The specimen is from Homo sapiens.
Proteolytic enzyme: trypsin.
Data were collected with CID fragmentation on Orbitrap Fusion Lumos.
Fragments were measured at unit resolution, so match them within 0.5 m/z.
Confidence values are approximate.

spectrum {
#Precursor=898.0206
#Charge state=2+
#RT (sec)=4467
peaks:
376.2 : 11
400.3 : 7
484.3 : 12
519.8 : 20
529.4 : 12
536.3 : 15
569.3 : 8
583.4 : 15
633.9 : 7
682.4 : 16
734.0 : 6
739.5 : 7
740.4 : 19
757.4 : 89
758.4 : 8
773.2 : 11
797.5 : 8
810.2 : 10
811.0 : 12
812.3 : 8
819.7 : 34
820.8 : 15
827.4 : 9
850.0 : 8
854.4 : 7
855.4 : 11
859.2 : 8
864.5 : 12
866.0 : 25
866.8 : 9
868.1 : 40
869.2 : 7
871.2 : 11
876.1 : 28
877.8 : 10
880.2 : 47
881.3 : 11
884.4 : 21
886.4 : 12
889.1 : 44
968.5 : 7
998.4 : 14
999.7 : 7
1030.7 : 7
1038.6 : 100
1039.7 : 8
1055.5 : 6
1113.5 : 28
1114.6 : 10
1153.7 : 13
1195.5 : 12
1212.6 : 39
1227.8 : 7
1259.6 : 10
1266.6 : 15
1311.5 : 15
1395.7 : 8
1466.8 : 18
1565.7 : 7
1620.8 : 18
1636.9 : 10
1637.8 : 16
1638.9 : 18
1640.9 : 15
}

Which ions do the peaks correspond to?
y6 = 1038.6, y6²⁺ = 519.8, y7 +D = 1153.7, y8 +L = 1266.6, y8²⁺ = 633.9, y9 +E = 1395.7, y10 +A = 1466.8, y10²⁺ = 734.0, b2 +[TMT6plex]-VA = 400.3, b3 +E = 529.4, b5 +LD = 757.4, b7 +K[TMT6plex]I = 1227.8, b10 +TYE = 1620.8, b10²⁺ = 811.0, b5-H2O = 739.5, precursor-H2O²⁺ = 889.1, b5+i = 758.4, y6+i = 1039.7

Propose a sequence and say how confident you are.
#1 [TMT6plex]-VAELDK[TMT6plex]ITYER - 99%

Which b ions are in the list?
b2, b3, b5, b7 and b10.

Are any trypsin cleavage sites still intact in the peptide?
The chain stayed uncut after K6, which makes 1.

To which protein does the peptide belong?
Structural maintenance of chromosomes protein 4 (SMC4, Q9NTJ3), residues 1107 to 1117.

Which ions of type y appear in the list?
y6, y7, y8, y9 and y10.